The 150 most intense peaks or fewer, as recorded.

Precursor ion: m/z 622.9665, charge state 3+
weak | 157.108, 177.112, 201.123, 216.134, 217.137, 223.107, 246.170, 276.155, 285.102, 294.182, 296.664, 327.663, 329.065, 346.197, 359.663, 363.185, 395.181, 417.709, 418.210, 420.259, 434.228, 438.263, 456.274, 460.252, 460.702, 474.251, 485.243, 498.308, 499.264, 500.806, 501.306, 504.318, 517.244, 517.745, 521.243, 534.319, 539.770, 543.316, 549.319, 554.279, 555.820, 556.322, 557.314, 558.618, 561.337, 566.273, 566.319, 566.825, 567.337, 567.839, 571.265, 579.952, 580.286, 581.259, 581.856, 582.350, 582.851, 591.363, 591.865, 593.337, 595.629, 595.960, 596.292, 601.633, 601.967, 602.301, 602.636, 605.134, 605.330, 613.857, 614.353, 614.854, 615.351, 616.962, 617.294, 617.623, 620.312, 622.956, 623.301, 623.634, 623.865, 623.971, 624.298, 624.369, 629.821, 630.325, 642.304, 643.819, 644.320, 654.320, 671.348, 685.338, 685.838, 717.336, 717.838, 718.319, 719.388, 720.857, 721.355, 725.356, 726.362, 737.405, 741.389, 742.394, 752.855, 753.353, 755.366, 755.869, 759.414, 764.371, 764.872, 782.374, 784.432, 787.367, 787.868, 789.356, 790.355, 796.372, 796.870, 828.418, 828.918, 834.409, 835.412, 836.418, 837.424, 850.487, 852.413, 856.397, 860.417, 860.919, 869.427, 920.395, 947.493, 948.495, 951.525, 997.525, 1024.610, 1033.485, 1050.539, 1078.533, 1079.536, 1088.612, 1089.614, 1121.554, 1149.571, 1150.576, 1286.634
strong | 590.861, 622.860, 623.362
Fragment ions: y2 +KE (276.155), y3 +S (363.185), y4 +A (434.228), y5 +M(ox) (581.259), y6 +H (718.319), y6^2 (359.663), y7 +A (789.356), y7^2 (395.181), y8 +M (920.395), y8^2 (460.702), y9 +L (1033.485), y9^2 (517.244), y15^2 (852.413), b4 (521.243), b5 +V (620.312), b6 +V (719.388), b7 +D (834.409), b7^2 (417.709), b8 +L (947.493), b8^2 (474.251), b9 +M (1078.533), b9^2 (539.770), b10 +A (1149.571), b11 +H (1286.634), b11^2 (643.819), b12^2 +M(ox) (717.336), b13^2 +A (752.855), b14^2 +S (796.372), b15^2 +K (860.417), y6-CH4SO (654.320), y6-CH4SO^2 (327.663), y7-CH4SO (725.356), y8-CH4SO (856.397), y9-CH4SO^2 (485.243), b14-H2O^2 (787.367), a2 (223.107), a9 (1050.539), prec-CH4SO^3 (601.633), prec-H2O^3 (616.962), prec-NH3^3 (617.294), b7^2 iso1 (418.210), y9^2 iso1 (517.745), prec-CH4SO^3 iso1 (601.967), prec-CH4SO^3 iso2 (602.301), prec-CH4SO^3 iso3 (602.636), prec-NH3^3 iso1 (617.623), b11^2 iso1 (644.320), b12^2 iso1 (717.838), y7-CH4SO iso1 (726.362), b13^2 iso1 (753.353), b14-H2O^2 iso1 (787.868), y7 iso1 (790.355), b14^2 iso1 (796.870), b7 iso1 (835.412), b7 iso2 (836.418), b15^2 iso1 (860.919), b8 iso1 (948.495), b9 iso1 (1079.536), b10 iso1 (1150.576)
Sequence: YSNRVVDLMAHM(ox)ASKE, 99%
Mods: oxidation on M12; Formula: C78H127N23O26S2; Calculated monoisotopic mass: 1865.8764 Da; Mass error: +0.7 ppm; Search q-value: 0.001; Protein match: Glyceraldehyde-3-phosphate dehydrogenase (GAPDH, P04406); Location: 320-335; Precursor neutral mass: 1865.878 Da

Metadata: The biological material was derived from Homo sapiens. W6/32 immunoprecipitation of MHC class I from CHAPS lysates, TFA elution, split onto C18 Sep-Pak with 5/20/35/50% ACN or sequential elution, C18 desalting; nanoLC (EASY-nLC 1200, C18-AQ, 44 min) on Orbitrap Exploris 480 / Q Exactive, DDA. The sample: strain: LP-1; material: cell line MHC class I immunopeptides; extract: 35% acetonitrile C18 elution. Keep in mind that nobody digested this sample with a protease before measuring it. Peptide fragmentation: HCD.